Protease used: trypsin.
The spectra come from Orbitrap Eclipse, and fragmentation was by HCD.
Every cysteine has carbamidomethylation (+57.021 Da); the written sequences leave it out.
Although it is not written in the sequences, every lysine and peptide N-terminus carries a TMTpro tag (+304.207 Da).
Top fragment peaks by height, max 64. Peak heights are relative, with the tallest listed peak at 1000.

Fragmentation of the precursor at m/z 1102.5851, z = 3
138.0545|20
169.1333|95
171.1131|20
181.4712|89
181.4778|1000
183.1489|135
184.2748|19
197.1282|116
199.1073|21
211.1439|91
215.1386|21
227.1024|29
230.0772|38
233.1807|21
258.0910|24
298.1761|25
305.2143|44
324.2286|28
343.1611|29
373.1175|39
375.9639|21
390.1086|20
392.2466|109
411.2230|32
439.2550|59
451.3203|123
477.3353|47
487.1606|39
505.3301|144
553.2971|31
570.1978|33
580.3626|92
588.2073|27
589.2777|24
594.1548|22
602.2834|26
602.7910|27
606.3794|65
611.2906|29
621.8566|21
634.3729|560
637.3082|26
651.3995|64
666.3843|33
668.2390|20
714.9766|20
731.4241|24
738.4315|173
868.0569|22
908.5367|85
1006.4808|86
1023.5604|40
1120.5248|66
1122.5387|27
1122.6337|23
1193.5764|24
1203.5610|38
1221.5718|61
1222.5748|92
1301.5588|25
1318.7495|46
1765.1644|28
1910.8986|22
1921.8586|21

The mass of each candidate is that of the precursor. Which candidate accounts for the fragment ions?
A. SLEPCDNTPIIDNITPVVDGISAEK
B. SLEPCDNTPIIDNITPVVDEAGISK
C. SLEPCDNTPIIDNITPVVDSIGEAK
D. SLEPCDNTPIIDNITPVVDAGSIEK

It's A: SLEPCDNTPIIDNITPVVDGISAEK.

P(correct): 99%
Assigned peaks: y1 at 451.3203, y2 at 580.3626, y3 at 651.3995, y4 at 738.4315, y6 at 908.5367, y7 at 1023.5604, y8 at 1122.6337, y10 at 1318.7495, b1 at 392.2466, b2 at 505.3301, b3 at 634.3729, b4 at 731.4241, b6 at 1006.4808, b7 at 1120.5248, b8 at 1221.5718, b8-H2O at 1203.5610, a2 at 477.3353, a3 at 606.3794, a8 at 1193.5764, int. PV-CO at 169.1333, int. GI at 171.1131, int. PI-CO at 183.1489, int. PV at 197.1282, int. TP at 199.1073, int. PI at 211.1439, int. IT at 215.1386, int. EP at 227.1024, int. DN at 230.0772, int. PC at 258.0910, int. TPV at 298.1761, int. PII at 324.2286, int. IDN at 343.1611, int. PCD at 373.1175, int. CDN at 390.1086, int. PVVD at 411.2230, int. PIID at 439.2550, int. PCDN at 487.1606, int. PIIDN at 553.2971, int. PCDNT at 588.2073, int. PIIDNI at 666.3843, tag ion at 305.2143